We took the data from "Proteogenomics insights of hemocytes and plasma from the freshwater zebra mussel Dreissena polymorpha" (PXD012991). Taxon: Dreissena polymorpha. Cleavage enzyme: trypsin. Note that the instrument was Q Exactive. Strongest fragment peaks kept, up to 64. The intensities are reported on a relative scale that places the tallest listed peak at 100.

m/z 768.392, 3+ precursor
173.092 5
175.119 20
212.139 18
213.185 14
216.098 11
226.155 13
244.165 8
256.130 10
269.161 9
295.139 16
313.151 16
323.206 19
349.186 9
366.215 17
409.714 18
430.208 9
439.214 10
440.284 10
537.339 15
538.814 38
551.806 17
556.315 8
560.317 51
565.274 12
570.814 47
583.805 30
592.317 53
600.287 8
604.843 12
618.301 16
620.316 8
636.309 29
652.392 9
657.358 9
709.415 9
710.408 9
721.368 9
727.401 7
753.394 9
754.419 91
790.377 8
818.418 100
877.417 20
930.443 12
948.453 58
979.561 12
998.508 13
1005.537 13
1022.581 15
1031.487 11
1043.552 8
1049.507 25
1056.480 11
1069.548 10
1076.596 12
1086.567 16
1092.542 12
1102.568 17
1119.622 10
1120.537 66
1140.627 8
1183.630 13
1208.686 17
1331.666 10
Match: TAPSQPAHSTAAPPK[Carbamyl]PTGM[Oxidation]GAIR (tentative)
Neutral mass: 2302.154 Da
Ions assigned:
175.119,y1
620.316,y6
721.368,y7
818.418,y8
409.714,y8++
1086.567,y10
1183.630,y11
592.317,y11++
173.092,b2
790.377,b8
877.417,b9
439.214,b9++
1049.507,b11
1120.537,b12
754.419,y8-CH4SO
1022.581,y10-CH4SO
1069.548,y10-NH3
1119.622,y11-CH4SO
560.317,y11-CH4SO++
583.805,y11-NH3++
1092.542,y22-H2O++
636.309,b7-NH3
430.208,b9-H2O++
1031.487,b11-H2O
600.287,b13-H2O++
256.130,APS internal
295.139,PSQ-H2O internal
313.151,PSQ internal
366.215,PPK[Carbamyl] internal
565.274,PAHSTA internal
618.301,PSQPAH internal